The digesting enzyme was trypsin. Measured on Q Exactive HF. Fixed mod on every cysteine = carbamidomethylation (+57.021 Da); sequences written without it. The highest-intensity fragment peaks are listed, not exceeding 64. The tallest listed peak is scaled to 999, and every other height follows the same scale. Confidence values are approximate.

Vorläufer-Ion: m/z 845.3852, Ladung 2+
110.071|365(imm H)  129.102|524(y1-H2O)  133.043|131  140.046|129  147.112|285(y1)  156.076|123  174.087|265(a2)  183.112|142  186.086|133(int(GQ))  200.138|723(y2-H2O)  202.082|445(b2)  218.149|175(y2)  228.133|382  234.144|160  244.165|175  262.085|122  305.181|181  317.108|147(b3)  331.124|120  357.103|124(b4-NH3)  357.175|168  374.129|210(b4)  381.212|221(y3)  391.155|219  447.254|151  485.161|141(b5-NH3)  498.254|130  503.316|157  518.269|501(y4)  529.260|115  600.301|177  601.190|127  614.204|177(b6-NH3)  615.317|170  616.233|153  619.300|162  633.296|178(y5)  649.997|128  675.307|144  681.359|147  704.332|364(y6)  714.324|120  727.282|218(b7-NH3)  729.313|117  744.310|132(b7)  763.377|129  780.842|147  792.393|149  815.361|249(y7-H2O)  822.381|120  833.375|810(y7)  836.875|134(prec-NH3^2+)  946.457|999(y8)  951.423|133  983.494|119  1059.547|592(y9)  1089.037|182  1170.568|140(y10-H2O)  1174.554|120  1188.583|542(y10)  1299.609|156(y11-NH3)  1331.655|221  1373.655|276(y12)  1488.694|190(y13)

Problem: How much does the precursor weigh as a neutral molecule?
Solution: Multiplying (m/z − 1.00728) by 2 gives a neutral mass of 1688.756 Da.

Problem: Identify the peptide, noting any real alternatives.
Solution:
#1 NSDGQELIEADHYAK: secure, 99%

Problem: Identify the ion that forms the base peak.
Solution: m/z: 946.457 | Ion: y8 | Description: the last 8 residues (IEADHYAK), charge 1+

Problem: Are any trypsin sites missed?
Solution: No missed sites.

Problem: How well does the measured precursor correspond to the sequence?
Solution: The expected m/z is 845.3894, making the error -4.9 ppm.

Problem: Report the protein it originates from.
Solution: Spectrin alpha chain, non-erythrocytic 1-like (LOC116308157, A0A6P8J9G7, Actinia tenebrosa), residues 424 to 438.